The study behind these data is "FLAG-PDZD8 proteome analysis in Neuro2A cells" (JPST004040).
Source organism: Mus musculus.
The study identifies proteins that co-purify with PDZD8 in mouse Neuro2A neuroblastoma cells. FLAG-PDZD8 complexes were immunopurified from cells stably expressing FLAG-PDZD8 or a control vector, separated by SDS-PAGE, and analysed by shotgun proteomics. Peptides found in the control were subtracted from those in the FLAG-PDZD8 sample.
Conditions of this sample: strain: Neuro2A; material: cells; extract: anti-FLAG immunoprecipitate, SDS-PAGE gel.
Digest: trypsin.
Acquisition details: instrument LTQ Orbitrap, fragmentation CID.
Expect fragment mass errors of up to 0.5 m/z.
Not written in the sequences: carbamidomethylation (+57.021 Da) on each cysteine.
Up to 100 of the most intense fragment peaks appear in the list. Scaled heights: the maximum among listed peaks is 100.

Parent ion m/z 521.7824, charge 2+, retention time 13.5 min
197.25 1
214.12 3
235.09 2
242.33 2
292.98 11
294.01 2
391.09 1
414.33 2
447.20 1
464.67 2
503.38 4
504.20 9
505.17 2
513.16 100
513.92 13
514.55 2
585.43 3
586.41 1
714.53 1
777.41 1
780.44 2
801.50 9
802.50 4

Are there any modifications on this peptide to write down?
No.

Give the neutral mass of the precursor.
Take the m/z, subtract 1.00728, multiply what remains by 2, and you get 1041.550 Da.

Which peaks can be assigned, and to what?
m/z 214.12: a2
m/z 292.98: y4++
m/z 513.16: precursor-H2O++
m/z 585.43: y4
m/z 586.41: y4 13C
m/z 801.50: y6
m/z 802.50: y6 13C

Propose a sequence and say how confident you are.
QISEYKFK - highly likely, 95%

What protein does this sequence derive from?
Leucine-rich repeat flightless-interacting protein 2 (Lrrfip2, Q91WK0), residues 323 to 330.